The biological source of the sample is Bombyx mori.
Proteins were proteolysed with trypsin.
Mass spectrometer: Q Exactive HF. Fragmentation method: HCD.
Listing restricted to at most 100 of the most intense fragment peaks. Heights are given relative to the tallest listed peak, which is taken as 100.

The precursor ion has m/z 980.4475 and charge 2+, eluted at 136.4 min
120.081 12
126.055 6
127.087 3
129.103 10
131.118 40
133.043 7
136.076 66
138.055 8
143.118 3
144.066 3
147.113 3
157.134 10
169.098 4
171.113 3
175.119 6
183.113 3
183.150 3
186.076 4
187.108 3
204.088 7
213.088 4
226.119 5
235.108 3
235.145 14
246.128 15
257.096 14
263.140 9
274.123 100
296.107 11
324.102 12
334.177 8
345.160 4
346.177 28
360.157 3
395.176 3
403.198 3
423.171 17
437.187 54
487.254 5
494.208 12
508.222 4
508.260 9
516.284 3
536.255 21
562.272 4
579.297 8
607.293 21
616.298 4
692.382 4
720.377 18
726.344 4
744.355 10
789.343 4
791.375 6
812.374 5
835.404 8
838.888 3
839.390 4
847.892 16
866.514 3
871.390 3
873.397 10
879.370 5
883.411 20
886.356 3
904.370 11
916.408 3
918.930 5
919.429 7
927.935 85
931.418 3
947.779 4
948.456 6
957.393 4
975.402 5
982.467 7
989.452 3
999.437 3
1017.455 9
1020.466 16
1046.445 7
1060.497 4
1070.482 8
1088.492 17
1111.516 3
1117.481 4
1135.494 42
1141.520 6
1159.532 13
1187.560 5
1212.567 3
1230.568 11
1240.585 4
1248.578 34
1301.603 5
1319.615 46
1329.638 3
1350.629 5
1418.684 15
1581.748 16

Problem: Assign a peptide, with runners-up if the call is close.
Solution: LC(cam)YVALDFEQEMQTAAA, 99%

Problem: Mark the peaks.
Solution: b2+ 274.123; imm. Y 136.076; b3+ 437.187; b5+ 607.293; b4+ 536.255; b6+ 720.377; int(C(cam)YV) 423.171; a2+ 246.128; int(C(cam)YVA) 494.208; imm. F 120.081; a4+ 508.260; int(YVA) 334.177; b7+ 835.404; a5+ 579.297; b8+ 982.467; imm. C(cam) 133.043; a6+ 692.382; b9+ 1111.516

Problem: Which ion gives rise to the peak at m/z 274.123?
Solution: Assignment for m/z 274.123: b2+, i.e. the first 2 residues (LC), charge 1+.

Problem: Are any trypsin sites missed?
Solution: No site was missed.

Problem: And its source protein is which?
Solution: Actin, muscle-type A2 (P07837), residues 217 to 233.